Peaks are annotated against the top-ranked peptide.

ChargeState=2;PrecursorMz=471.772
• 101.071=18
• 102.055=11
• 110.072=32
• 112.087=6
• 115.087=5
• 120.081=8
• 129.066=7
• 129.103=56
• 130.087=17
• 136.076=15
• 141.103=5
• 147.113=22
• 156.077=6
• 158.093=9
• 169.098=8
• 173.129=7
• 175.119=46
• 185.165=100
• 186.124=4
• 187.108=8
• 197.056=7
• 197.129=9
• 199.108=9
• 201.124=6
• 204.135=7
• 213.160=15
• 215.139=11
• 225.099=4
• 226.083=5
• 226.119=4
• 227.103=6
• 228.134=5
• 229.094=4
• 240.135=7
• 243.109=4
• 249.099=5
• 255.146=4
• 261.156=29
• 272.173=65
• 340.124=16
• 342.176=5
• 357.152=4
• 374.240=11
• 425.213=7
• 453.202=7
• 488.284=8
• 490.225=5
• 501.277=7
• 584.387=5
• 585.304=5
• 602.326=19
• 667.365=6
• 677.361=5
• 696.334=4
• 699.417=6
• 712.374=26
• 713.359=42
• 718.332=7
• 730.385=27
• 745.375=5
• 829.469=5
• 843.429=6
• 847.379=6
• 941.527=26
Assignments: 101.071 -> imm Q, 129.103 -> y1-18, 130.087 -> y1-17, 147.113 -> y1, 185.165 -> a2, 186.124 -> y2-18, 187.108 -> y2-17, 204.135 -> y2, 213.160 -> b2, 228.134 -> internal LGG, 261.156 -> y3, 342.176 -> internal VQN, 357.152 -> internal QNN, 374.240 -> y4, 488.284 -> y5, 585.304 -> y6-17, 602.326 -> y6, 713.359 -> y7-17, 730.385 -> y7
Candidates:
* LVQNNLGGK [99%]
PTMs: none; Elemental formula: C40H71N13O13; Theoretical neutral mass: 941.5294 Da; Backbone bonds with an ion: 7 of 8; Organism: Homo sapiens; Stretches of unproven order: L1-V2

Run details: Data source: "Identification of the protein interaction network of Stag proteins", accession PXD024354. The sample comes from Homo sapiens. Sample conditions: strain: HCT116 RAD21-mAID-mClover OsTIR1; material: chromatin-bound protein immunoprecipitate. Protease used: trypsin. Mass spectrometer: Q Exactive. Peaks come from MaxQuant's processed lists, in which most multiply charged fragments are given as 1+.